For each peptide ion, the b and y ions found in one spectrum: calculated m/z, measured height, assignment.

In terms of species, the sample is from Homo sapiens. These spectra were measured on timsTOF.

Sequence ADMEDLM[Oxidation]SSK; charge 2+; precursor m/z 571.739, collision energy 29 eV
234.145,0.725[y_2+] 321.177,0.890[y_3+] 468.212,1.000[y_4+] 581.296,0.504[y_5+] 696.323,0.646[y_6+] 825.366,0.362[y_7+]
956.406,0.441[y_8+]

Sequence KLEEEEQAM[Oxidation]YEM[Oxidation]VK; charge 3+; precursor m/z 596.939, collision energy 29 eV
522.259,0.765[y_4+] 629.314,0.551[b_5+] 685.323,0.745[y_5+] 758.357,0.623[b_6+] 832.358,1.000[y_6+] 886.415,0.612[b_7+]
903.395,0.510[y_7+] 957.452,0.561[b_8+]

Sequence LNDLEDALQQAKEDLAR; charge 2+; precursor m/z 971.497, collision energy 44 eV
343.161,0.656[b_3+] 359.240,0.260[y_3+] 456.245,0.634[b_4+] 474.267,0.511[y_4+] 585.288,0.176[b_5+] 603.310,1.000[y_5+]
731.405,0.794[y_6+] 771.352,0.771[b_7+] 802.442,0.344[y_7+] 884.436,0.405[b_8+] 930.500,0.389[y_8+] 1058.559,0.565[y_9+]
1171.643,0.473[y_10+] 1242.680,0.374[y_11+] 1357.707,0.313[y_12+] 1468.728,0.504[b_13+] 1583.755,0.092[b_14+]

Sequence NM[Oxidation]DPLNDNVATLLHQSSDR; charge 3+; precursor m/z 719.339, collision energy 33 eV
262.086,0.158[b_2+] 365.167,0.273[y_6++] 377.113,0.473[b_3+] 421.709,0.485[y_7++] 464.210,0.315[y_4+] 528.775,0.539[y_9++]
564.294,0.365[y_10++] 587.249,0.212[b_5+] 592.269,0.377[y_5+] 670.849,0.381[y_12++] 728.363,0.442[y_13++] 729.327,0.392[y_6+]
782.875,0.304[b_14++] 785.384,0.365[y_14++] 842.411,0.219[y_7+] 890.420,0.412[b_16++] 890.453,1.000[y_16++] 930.362,0.227[b_8+]
947.966,0.289[y_17++] 955.496,0.215[y_8+] 1029.431,0.273[b_9+] 1056.543,0.173[y_9+] 1127.580,0.150[y_10+]